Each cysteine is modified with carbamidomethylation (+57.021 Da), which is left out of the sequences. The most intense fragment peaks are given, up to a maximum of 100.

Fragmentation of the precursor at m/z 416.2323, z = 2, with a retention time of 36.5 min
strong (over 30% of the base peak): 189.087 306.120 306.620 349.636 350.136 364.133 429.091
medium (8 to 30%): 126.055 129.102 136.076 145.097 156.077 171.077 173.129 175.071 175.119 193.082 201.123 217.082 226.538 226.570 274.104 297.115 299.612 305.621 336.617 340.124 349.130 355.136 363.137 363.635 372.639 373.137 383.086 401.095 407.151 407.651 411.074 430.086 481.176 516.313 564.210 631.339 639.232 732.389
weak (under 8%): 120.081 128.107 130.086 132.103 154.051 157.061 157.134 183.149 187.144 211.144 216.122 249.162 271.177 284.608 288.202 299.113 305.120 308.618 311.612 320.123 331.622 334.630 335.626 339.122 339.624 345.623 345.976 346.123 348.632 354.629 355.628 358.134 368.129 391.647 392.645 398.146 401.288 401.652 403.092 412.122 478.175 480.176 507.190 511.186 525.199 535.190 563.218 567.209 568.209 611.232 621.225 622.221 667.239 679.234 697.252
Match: VTDDILR
How sure: 0.90
Other contenders: nothing close
Modifications: none | Formula: C35H62N10O13 | Mass error: +0.3 ppm | Explained intensity: 8% | Bonds covered: 6 of 6 | Species: Fervidobacterium changbaicum | Measured neutral mass: 830.450 Da | Cleavage: one end was not made by the enzyme
Annotation: 173.129 (a2), 175.119 (y1), 201.123 (b2), 271.177 (y2-NH3), 288.202 (y2), 401.288 (y3), 516.313 (y4), 631.339 (y5), 732.389 (y6)

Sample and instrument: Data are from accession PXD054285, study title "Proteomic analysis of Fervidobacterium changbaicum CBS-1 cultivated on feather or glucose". The origin of the sample is Fervidobacterium changbaicum. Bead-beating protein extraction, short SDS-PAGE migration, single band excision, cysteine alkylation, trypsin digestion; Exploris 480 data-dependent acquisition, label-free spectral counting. The protein sample was treated with trypsin for digestion. For these measurements the instrument was Orbitrap Exploris 480.